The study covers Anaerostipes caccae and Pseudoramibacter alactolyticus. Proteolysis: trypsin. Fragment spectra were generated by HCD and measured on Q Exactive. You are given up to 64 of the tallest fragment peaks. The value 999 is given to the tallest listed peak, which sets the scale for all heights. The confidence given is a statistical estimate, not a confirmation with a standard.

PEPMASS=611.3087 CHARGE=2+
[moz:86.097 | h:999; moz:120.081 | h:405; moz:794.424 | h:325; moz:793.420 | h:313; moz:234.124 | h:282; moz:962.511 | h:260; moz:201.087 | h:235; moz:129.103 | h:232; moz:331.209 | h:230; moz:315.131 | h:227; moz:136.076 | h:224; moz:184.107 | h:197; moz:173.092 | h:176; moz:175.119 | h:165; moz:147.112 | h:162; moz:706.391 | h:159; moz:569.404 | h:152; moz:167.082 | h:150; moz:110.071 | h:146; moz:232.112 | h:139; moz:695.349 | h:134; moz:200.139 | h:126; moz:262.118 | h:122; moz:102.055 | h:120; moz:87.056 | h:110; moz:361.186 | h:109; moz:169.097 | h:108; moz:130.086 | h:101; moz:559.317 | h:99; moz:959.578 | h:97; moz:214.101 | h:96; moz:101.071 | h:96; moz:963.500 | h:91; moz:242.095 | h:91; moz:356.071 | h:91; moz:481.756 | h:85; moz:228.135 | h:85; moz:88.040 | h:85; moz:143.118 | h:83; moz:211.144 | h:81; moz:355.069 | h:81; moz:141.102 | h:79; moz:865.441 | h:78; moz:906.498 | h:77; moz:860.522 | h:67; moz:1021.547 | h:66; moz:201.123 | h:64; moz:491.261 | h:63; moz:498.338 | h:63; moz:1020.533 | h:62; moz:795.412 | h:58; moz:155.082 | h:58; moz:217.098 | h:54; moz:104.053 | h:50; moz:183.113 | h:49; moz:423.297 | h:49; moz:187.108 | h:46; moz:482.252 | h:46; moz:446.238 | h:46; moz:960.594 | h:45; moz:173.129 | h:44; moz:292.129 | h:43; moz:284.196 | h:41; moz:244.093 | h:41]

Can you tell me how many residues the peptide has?
The peptide has 11 residues.

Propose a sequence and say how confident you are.
  QMPAVGFGTWK [near certain]

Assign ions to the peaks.
120.081 F immonium, 794.424 y7, 962.511 y9, 129.103 y1-H2O, 147.112 y1, 232.112 a2, 695.349 y6, 262.118 int(GFG), 361.186 int(VGFG), 130.086 y1-NH3, 101.071 a1, 242.095 b2-H2O, 481.756 y9^2, 228.135 int(AVG), 491.261 y4, 104.053 M immonium
Another precursor seems to contribute: AENLSFLDGVR (2+), giving 175.119 y1, 201.087 b2, 315.131 b3, 331.209 y3, 446.238 y4, 559.317 y5, 706.391 y6, 793.420 y7, 906.498 y8